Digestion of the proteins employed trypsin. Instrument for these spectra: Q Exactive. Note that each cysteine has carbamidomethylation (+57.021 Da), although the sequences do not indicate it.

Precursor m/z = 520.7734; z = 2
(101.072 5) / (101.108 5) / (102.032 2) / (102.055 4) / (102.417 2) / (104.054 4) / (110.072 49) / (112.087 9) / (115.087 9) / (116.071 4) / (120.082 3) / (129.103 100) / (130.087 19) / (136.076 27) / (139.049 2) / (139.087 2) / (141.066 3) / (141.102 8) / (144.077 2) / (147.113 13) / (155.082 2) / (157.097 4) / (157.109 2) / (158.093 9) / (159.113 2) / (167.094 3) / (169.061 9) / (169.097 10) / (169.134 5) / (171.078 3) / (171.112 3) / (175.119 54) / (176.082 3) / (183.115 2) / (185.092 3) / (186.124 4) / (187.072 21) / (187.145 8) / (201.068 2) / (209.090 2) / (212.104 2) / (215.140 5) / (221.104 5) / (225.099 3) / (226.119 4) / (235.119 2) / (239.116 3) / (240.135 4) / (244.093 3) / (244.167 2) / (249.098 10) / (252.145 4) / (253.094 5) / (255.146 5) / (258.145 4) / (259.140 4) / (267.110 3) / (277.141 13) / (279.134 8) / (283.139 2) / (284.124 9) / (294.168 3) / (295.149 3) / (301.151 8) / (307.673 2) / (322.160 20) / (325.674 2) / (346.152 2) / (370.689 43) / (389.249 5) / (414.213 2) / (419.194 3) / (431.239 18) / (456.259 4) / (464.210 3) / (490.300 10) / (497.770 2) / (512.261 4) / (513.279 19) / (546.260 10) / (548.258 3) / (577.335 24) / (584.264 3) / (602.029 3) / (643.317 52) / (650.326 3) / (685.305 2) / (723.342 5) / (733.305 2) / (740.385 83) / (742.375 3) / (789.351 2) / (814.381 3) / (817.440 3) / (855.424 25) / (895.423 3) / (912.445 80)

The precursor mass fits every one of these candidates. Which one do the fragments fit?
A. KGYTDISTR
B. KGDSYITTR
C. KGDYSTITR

Candidate C: KGDYSTITR. Per candidate, the matched b and y ions number 5 for A, 7 for B and 10 for C.

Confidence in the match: 0.99
Fragment matches: 740.385 (y6), 912.445 (y8), 175.119 (y1), 136.076 (imm. Y), 855.424 (y7), 577.335 (y5), 169.097 (b2-NH3), 490.300 (y4), 158.093 (y1-NH3), 284.124 (b3-NH3), 112.087 (imm. R-NH3), 301.151 (b3), 101.108 (a1), 389.249 (y3), 259.140 (y2-NH3), 512.261 (p-NH3++), 186.124 (b2), 895.423 (y8-NH3), 464.210 (b4), 157.109 (y1-H2O), 283.139 (b3-H2O)